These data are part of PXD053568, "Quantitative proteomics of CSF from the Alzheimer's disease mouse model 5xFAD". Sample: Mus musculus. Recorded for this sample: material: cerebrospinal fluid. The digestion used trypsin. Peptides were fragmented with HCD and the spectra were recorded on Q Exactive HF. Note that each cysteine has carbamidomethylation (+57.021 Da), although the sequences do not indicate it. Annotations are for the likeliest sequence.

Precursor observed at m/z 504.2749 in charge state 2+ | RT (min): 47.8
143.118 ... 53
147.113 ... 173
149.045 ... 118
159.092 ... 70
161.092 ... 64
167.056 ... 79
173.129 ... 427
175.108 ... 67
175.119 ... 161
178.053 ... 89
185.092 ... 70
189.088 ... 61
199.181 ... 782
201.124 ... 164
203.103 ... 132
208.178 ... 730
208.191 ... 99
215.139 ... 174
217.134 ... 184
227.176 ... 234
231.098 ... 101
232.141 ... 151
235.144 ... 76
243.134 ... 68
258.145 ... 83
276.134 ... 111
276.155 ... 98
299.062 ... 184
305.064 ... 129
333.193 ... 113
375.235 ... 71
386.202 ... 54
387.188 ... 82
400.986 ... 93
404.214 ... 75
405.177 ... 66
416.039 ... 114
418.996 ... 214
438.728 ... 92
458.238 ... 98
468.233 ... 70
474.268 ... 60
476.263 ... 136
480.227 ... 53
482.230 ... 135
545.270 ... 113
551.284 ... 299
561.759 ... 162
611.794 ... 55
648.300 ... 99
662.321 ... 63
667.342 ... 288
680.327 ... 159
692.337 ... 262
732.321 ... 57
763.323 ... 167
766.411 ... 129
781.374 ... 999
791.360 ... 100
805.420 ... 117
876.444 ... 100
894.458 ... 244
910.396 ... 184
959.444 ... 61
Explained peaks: y1 +K at 147.11 | y2 +E at 276.16 | y3 +Q at 404.21 | y4 +F at 551.28 | y5 +E at 680.33 | y6 +T at 781.37 | y7 +L at 894.46 | b2 +IL at 227.18 | y2-H2O at 258.15 | y3-H2O at 386.20 | y3-NH3 at 387.19 | y5-H2O at 662.32 | y7-H2O at 876.44 | y7-H2O++ at 438.73 | a2 at 199.18 | internal EFQ at 405.18
Sequence: ILTEFQEK
Conf.: 99%
Chemical formula: C46H74N10O15 | Calculated monoisotopic mass: 1006.5335 Da | Bonds covered: 7 of 7 | Order not fixed by the main ion series: none